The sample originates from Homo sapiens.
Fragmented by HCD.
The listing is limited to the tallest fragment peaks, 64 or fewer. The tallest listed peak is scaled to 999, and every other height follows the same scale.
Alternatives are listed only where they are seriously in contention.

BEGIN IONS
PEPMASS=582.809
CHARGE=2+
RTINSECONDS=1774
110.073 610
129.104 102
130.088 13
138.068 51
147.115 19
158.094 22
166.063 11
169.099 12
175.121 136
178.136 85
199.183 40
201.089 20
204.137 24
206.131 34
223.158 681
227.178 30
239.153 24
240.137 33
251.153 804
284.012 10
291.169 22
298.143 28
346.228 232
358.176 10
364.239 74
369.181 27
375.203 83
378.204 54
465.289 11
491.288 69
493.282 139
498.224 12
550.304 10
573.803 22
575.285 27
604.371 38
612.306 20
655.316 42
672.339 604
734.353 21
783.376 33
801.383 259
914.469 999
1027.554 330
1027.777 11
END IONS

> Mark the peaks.
* 175.12 = y1
* 375.20 = y3
* 575.29 = y5
* 672.34 = y6
* 801.38 = y7
* 914.47 = y8
* 1027.55 = y9
* 251.15 = b2
* 364.24 = b3
* 493.28 = b4
* 158.09 = y1-NH3
* 358.18 = y3-NH3
* 655.32 = y6-NH3
* 783.38 = y7-H2O
* 346.23 = b3-H2O
* 223.16 = a2
* 465.29 = a4
* 573.80 = parent-H2O++
* 169.10 = internal-PA
* 199.18 = internal-LL-CO
* 201.09 = internal-AE
* 227.18 = internal-LL
* 298.14 = internal-EPA
* 369.18 = internal-PAEA
* 498.22 = internal-PAEAE
* 110.07 = imm(H)

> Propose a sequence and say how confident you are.
HLLEPAEAER, secure, 99%

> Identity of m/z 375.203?
Peak at m/z 375.203, assigned y3: the last 3 residues (AER), charge 1+.

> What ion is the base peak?
The signal at m/z 914.469 corresponds to y8, namely the last 8 residues (LEPAEAER), charge 1+.

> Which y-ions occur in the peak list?
y1, y3, y5, y6, y7, y8 and y9.